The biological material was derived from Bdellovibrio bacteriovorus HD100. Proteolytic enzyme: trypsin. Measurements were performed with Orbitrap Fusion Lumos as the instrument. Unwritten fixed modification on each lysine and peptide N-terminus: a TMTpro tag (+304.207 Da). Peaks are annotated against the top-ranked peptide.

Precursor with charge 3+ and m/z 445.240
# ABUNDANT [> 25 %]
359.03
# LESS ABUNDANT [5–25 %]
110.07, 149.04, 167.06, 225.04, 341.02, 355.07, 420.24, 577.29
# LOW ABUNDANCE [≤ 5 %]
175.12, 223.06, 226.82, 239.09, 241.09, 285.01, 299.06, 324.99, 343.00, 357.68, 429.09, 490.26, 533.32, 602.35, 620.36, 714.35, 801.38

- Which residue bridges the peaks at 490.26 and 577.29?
  Gap of 87.03 observed, consistent with residue mass 87.03 for serine (S).

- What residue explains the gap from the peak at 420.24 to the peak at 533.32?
  Difference 113.08, in line with leucine or isoleucine (L/I) (residue mass 113.08).

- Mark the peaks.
  imm(H) = 110.07, y1 = 175.12, y6^2 = 357.68, b1 = 420.24, y4 = 490.26, b2 = 533.32, y5 = 577.29, b3-H2O = 602.35, b3 = 620.36, y6 = 714.35, y7 = 801.38

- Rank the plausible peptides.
  DISHSSVER (confident)

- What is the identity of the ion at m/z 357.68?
  That's y6^2 at m/z 357.68, in other words the last 6 residues (HSSVER), charge 2+.

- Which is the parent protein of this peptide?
  Adenylosuccinate lyase (purB, Q6MLQ8), residues 293 to 301.

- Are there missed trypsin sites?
  None present.